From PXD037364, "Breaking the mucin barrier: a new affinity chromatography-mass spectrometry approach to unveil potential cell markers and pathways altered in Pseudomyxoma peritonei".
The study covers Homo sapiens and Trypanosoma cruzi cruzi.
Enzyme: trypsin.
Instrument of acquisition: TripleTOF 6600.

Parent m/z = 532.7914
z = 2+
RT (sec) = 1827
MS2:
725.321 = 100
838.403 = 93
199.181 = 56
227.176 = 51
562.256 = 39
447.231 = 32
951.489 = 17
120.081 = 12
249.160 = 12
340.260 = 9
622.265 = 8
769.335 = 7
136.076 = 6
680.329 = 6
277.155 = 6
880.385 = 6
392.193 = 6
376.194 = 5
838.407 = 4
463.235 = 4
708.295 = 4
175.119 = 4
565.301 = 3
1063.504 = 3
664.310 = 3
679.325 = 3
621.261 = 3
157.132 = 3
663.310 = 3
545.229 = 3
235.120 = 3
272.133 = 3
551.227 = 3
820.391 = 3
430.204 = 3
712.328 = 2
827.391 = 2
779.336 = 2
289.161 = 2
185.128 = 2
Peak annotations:
136.076 Imm-Y
175.119 y1
199.181 a2
227.176 b2
249.160 int IY-28
272.133 y2-17
277.155 int IY
289.161 y2
340.260 b3
376.194 y3
430.204 y4-17
447.231 y4
545.229 y5-17
562.256 y5
708.295 y6-17
725.321 y6
820.391 y7-18
838.407 y7
951.489 y8
Candidate peptides:
#1 LLIYDASNR (confident, 99%)
Modifications: none | Calculated monoisotopic mass: 1063.5662 Da | Backbone bonds with an ion: 8 of 8 | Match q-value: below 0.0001 | Measured neutral mass: 1063.568 Da | Stretches of unproven order: none